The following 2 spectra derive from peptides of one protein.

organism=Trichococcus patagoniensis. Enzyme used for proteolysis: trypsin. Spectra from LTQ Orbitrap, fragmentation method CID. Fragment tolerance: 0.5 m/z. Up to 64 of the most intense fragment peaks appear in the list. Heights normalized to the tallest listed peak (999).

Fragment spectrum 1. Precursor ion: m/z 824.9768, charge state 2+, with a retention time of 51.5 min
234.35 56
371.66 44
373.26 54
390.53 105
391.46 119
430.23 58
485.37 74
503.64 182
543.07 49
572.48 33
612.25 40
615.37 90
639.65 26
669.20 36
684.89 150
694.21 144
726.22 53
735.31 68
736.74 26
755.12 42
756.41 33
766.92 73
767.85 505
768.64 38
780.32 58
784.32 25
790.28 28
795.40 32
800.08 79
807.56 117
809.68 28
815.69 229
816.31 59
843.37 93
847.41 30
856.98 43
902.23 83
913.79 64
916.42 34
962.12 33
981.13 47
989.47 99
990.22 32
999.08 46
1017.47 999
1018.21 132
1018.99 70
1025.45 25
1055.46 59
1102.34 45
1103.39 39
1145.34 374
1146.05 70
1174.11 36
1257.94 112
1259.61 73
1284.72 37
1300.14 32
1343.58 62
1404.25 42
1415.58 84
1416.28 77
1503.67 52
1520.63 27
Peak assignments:
1017.47,y9
1145.34,y10 +K
694.21,y12²⁺ +QL
767.85,y13²⁺ +F
989.47,b8
1415.58,b12
756.41,y7-NH3
684.89,y12-H2O²⁺
373.26,b3-H2O
615.37,b5-NH3
1284.72,b11-H2O
815.69,p-H2O²⁺
Proposed sequence: DFQLKPFLLEAISK (prob. 99%)

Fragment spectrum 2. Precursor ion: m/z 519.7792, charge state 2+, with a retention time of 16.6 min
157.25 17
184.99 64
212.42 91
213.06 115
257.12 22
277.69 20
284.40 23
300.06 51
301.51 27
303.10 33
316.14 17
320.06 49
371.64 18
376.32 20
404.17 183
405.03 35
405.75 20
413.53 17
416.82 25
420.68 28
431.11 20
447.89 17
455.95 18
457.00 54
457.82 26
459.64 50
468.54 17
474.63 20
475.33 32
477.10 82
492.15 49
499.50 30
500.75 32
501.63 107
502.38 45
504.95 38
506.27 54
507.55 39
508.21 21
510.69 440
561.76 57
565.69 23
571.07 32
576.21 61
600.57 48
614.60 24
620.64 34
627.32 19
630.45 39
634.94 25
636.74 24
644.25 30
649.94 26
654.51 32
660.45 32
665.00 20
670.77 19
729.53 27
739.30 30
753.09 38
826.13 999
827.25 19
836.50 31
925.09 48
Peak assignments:
477.10,y5
576.21,y6 +V
739.30,y7 +Y
826.13,y8 +S
213.06,b2 +IV
300.06,b3 +S
184.99,a2
510.69,p-H2O²⁺
827.25,y8+i
Proposed sequence: IVSYVGGTDK (prob. 95%)

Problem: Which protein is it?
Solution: DEAD-box ATP-dependent RNA helicase CshB (cshB, A0A2T5ILC8).

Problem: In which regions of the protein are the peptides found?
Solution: DFQLKPFLLEAISK (5-18), IVSYVGGTDK (102-111).

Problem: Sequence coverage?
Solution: 5% (24 of 438 residues).